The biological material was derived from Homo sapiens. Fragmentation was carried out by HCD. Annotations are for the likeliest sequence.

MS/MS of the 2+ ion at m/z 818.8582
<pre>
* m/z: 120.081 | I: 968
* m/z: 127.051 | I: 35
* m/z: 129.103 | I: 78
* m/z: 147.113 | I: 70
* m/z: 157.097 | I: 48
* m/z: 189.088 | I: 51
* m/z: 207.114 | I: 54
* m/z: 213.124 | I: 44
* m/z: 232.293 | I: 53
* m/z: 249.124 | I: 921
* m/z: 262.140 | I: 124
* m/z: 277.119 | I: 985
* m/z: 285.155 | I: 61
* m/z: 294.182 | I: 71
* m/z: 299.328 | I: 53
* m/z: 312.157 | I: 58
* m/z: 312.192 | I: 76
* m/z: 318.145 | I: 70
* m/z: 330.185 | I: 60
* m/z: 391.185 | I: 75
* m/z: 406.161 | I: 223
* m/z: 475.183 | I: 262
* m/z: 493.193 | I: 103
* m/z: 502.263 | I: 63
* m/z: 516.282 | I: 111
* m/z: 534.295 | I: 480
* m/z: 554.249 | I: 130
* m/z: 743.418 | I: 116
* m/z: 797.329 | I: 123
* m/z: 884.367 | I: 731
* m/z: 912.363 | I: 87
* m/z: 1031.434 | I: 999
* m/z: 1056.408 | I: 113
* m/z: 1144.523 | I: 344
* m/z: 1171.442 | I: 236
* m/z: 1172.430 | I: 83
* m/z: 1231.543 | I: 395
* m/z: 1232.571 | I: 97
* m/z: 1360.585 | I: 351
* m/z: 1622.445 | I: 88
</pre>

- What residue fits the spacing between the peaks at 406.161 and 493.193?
  Gap: 87.032 | Match: serine (S) | Residue mass: 87.032

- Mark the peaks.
  147.113 y1 | 262.140 y2 | 391.185 y3 | 554.249 y4 | 797.329 y6 | 884.367 y7 | 1031.434 y8 | 1144.523 y9 | 1231.543 y10 | 1360.585 y11 | 277.119 b2 | 406.161 b3 | 493.193 b4 | 129.103 y1-H2O | 475.183 b4-H2O | 249.124 a2 | 120.081 imm. F

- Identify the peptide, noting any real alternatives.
  FEESIFSQDYEDK
Confidence: 99%

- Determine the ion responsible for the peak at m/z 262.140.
  That's y2 at m/z 262.140, in other words the last 2 residues (DK), charge 1+.

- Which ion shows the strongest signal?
  m/z 1031.434 corresponds to y8, i.e. the last 8 residues (FSQDYEDK), charge 1+.

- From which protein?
  Mimecan (OGN, P20774), residues 38 to 50.